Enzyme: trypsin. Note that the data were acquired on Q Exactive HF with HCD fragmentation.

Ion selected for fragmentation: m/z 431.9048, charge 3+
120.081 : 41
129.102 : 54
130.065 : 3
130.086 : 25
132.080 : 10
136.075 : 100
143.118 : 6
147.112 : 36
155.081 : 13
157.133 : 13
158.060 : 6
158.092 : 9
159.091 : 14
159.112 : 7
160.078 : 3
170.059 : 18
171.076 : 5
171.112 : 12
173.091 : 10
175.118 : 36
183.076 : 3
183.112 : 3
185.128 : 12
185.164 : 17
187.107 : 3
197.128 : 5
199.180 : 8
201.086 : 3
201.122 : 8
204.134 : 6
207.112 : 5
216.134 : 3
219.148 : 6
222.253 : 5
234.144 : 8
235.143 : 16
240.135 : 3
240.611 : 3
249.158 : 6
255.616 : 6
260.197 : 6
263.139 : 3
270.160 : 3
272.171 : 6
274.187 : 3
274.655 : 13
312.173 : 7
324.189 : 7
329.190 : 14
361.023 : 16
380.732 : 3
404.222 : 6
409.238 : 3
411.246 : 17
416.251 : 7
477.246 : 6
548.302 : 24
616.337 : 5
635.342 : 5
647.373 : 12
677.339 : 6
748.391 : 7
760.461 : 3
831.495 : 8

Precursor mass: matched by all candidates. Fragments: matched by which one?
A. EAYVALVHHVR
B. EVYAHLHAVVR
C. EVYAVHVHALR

A
Counting the matched b and y ions gives 12 for A, 4 for B and 3 for C.

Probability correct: 0.99
What each peak is:
m/z 136.075: Imm-Y
m/z 175.118: y1
m/z 548.302: y4
m/z 411.246: y3
m/z 274.655: y4(2+)
m/z 647.373: y5
m/z 173.091: a2
m/z 158.092: y1-17
m/z 831.495: y7
m/z 324.189: y5(2+)
m/z 416.251: y7(2+)
m/z 274.187: y2
m/z 201.086: b2
m/z 183.076: b2-18
m/z 760.461: y6
m/z 380.732: y6(2+)